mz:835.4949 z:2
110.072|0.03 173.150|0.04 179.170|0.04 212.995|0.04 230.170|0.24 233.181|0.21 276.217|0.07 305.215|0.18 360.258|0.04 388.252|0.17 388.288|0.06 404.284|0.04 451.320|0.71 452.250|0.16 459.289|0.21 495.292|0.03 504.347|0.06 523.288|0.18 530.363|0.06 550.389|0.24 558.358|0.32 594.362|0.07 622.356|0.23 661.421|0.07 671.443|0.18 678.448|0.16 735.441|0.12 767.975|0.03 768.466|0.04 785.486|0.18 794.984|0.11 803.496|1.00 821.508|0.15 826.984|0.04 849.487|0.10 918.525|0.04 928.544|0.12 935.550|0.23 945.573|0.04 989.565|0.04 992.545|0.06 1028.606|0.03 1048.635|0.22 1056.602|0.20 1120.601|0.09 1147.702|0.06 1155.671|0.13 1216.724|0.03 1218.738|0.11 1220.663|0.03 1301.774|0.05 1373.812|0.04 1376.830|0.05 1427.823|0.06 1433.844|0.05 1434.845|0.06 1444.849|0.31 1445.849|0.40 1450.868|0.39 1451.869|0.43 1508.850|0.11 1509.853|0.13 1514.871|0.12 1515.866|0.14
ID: [+304.2071]-M[+15.9949]AVLNE[+14.0157]QVK[+304.2071]
How sure: high
PTMs: a TMTpro tag on the N-terminus, oxidation on M1, methylation on E6 and a TMTpro tag on K9 | Error: +1.4 ppm | Share of listed intensity explained: 59% | Cleavages seen: 8 of 8 | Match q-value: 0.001 | Organism: Homo sapiens | Neutral mass: 1668.975 Da
Peak identities: 305.215 is intact tag; 451.320 is y1; 452.250 is b1; 459.289 is b2-CH4SO; 495.292 is a2; 523.288 is b2; 550.389 is y2; 558.358 is b3-CH4SO; 594.362 is a3; 622.356 is b3; 661.421 is y3-NH3; 671.443 is b4-CH4SO; 678.448 is y3; 735.441 is b4; 785.486 is b5-CH4SO; 803.496 is y4-H2O; 821.508 is y4; 826.984 is precursor-NH3 2+; 849.487 is b5; 918.525 is y5-NH3; 928.544 is b6-CH4SO; 935.550 is y5; 992.545 is b6; 1048.635 is y6; 1056.602 is b7-CH4SO; 1120.601 is b7; 1147.702 is y7; 1155.671 is b8-CH4SO; 1218.738 is y8

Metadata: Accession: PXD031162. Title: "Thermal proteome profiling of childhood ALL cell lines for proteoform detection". In terms of species, the sample is from Homo sapiens. Recorded for this sample: material: cells; health: childhood B cell precursor acute lymphoblastic leukemia; extract: soluble protein after heat treatment; fraction: 57. The protease used was trypsin. The instrument was Q Exactive HF, and the fragmentation method was HCD.